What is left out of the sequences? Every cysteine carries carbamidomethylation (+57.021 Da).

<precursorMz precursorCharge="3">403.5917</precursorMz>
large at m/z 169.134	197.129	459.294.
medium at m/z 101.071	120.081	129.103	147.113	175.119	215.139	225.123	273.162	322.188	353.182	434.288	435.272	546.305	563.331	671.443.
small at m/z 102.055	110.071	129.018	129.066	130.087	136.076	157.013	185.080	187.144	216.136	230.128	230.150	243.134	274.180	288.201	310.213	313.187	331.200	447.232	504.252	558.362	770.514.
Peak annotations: 147.113: y1, 459.294: y4, 230.150: y4++, 558.362: y5, 671.443: y6, 770.514: y7, 434.288: y8++, 243.134: b2, 129.103: y1-H2O, 130.087: y1-NH3, 225.123: b2-H2O, 102.055: a1, 215.139: a2, 310.213: int. IVP, 313.187: int. PSK
Match: EIVPVLVPSKK
P(correct): 99%
Alternatives: -
PTMs: none | Elemental formula: C57H101N13O15 | Calculated mass: 1207.7540 Da | Precursor mass error: -0.6 ppm | Share of listed intensity explained: 33% | Bond coverage: 7 of 10 | From protein: Acetyl-CoA acetyltransferase 2 (ACAT2, A0A8V0XH76) | Protein positions: 264-274 | Taxon: Gallus gallus | Residues the ladder does not order: E1-I2, P8-K10

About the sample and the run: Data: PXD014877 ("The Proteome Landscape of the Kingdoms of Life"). The sample: organism: Gallus gallus; fraction: high-pH fraction 7. Digest: trypsin. Mass spectrometer Q Exactive, fragmentation HCD.